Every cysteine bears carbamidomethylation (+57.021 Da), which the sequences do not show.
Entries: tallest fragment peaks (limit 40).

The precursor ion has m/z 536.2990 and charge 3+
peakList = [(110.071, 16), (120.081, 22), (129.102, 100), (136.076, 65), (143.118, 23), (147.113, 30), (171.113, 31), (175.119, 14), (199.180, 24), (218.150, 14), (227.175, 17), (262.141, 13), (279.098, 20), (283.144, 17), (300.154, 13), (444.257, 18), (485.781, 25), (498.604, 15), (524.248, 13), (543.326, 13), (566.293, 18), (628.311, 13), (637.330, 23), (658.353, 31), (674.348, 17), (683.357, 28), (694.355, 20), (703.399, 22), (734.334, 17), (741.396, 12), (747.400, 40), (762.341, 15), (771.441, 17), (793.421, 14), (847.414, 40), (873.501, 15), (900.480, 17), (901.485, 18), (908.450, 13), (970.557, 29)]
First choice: IKEEHPGISIGDIAK - high, 99%
Elemental formula: C71H119N19O23 | Explained intensity: 43% | Bond coverage: 7 of 14 | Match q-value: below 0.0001 | Measured neutral mass: 1605.875 Da | Order not fixed by the main ion series: E3-H5, G7-I8, S9-I13
Peak assignments: y1 at 147.11; y2 at 218.15; y7 at 703.40; y9 at 873.50; y10 at 970.56; y10 2+ at 485.78; y13 2+ at 683.36; y14 2+ at 747.40; y14 3+ at 498.60; b5 at 637.33; y1-H2O at 129.10; y13-H2O 2+ at 674.35; int. DIA at 300.15; int. KEEH at 524.25; imm(H) at 110.07
Probable co-eluting peptide: YDVQLYDR, 2+, precursor 536.26. Ions: y1 at 175.12; b2 at 279.10; y4 at 566.29; y5 at 694.36; y6 at 793.42; y7 at 908.45

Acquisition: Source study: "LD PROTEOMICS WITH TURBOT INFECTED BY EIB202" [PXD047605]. Source species: Scophthalmus maximus. Sample details: material: liver lipid droplets; time: 48 hours post-injection; treatment: PBS injection (control). Protease: trypsin. The mass spectrometer used was Q Exactive HF, with HCD as the fragmentation method.